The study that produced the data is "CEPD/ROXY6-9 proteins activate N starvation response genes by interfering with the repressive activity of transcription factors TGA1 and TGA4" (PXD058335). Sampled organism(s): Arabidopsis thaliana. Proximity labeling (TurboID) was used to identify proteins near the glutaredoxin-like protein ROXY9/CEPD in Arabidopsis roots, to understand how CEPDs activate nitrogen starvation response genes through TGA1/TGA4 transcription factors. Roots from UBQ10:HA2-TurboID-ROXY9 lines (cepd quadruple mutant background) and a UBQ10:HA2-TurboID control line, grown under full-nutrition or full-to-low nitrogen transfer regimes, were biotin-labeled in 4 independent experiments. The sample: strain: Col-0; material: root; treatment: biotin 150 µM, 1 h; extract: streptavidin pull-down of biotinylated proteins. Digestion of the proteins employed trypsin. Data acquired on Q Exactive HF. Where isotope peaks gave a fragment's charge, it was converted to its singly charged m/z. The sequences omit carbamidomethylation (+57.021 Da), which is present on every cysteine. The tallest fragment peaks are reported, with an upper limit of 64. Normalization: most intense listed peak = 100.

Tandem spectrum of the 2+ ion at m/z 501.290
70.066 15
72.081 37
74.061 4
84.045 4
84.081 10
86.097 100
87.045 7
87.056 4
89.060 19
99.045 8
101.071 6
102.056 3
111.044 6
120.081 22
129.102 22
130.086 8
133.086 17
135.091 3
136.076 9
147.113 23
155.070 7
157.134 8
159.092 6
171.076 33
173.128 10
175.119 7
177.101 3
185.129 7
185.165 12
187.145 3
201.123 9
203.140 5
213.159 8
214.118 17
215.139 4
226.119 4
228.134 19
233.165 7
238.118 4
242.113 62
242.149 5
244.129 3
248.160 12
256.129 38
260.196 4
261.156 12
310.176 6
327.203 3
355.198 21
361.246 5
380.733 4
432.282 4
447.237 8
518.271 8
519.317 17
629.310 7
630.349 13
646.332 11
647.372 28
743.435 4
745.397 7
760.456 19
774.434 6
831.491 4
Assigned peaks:
74.061  imm. T
84.045  imm. Q-NH3
84.081  imm. K-NH3
86.097  imm. L/I
101.071  imm. Q
129.102  y1-H2O
130.086  y1-NH3
147.113  y1
157.134  int. AL-CO
171.076  b2
185.129  int. AL
187.145  int. LT-CO
214.118  a3
215.139  int. LT
242.113  b3
242.149  int. LQ
248.160  y2
327.203  a4
355.198  b4
361.246  y3
380.733  y7++
432.282  y4
519.317  y5
630.349  y6-NH3
647.372  y6
743.435  y7-NH3
760.456  y7
831.491  y8
Leading candidate: (+27.99)-AAALQSALTK - 0.90
Formula: C43H76N12O15